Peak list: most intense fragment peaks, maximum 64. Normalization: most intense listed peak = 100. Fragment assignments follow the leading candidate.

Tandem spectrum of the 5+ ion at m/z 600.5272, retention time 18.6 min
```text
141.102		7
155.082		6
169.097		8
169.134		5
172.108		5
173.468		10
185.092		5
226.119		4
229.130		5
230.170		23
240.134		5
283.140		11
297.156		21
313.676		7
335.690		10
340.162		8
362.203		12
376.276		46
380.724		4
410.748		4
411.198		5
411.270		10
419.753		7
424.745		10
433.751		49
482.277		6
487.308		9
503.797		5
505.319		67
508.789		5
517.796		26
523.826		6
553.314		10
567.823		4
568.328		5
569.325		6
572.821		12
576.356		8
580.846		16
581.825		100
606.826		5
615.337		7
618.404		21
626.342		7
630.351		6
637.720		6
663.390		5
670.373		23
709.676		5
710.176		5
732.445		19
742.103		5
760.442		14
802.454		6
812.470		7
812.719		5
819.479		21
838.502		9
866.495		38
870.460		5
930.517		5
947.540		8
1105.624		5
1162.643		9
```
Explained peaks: 376.276 is y1 +K[TMT6plex], 505.319 is y2 +E, 618.404 is y3 +L, 732.445 is y4 +N, 819.479 is y5 +S, 947.540 is y6 +Q, 615.337 is y9 2+ +PGQ, 870.460 is y15 2+, 569.325 is b3 +[TMT6plex]-TTH, 670.373 is b4 +T, 335.690 is b4 2+, 866.495 is b6 +PV, 433.751 is b6 2+, 482.277 is b7 2+ +P, 517.796 is b8 2+ +A, 1105.624 is b9 +A, 553.314 is b9 2+, 1162.643 is b10 +G, 581.825 is b10 2+, 630.351 is b11 2+ +P, 487.308 is y2-H2O, 802.454 is y5-NH3, 930.517 is y6-NH3, 606.826 is y9-NH3 2+, 424.745 is b6-H2O 2+, 508.789 is b8-H2O 2+, 572.821 is b10-H2O 2+, 838.502 is a6, 141.102 is internal PA-CO, 155.082 is internal GP, 169.097 is internal PA, 185.092 is internal PS, 226.119 is internal AGP, 240.134 is internal PAA, 283.140 is internal PGQ, 297.156 is internal PAAG, 340.162 is internal THT, 411.198 is internal PGQQ, 230.170 is tag ion
Proposed peptide: [TMT6plex]-TTHTPVPAAGPPPSTAGPGQQSNLEK[TMT6plex]
Assignment confidence: 99%
Other contenders: none found
Elemental formula: C125[13C]8H214N34[15N]2O42
Monoisotopic mass: 2997.5925 Da
Bonds covered: 15 of 25
Protein: Putative paired amphipathic helix protein (CTHT_0054930, G0SBV5)
Protein's organism: Chaetomium thermophilum
Order not shown by the fragments: T1-H3, P5-V6, P12-G17, P18-Q20

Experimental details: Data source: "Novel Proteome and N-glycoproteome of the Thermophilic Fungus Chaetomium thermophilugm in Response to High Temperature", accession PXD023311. Sample origin: Thermochaetoides thermophila. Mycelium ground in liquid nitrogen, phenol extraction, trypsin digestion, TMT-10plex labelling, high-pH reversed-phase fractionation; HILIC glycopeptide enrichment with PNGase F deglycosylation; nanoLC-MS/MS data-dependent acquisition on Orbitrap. The sample: strain: CGMCC 3.17990; material: mycelium; medium: CCM medium; time: 3 days growth; temperature: 30, 50 and 55 °C mixed in one TMT set; fraction: 3. The enzyme used for digestion was trypsin. Fragmentation by HCD; spectra measured on Q Exactive Plus.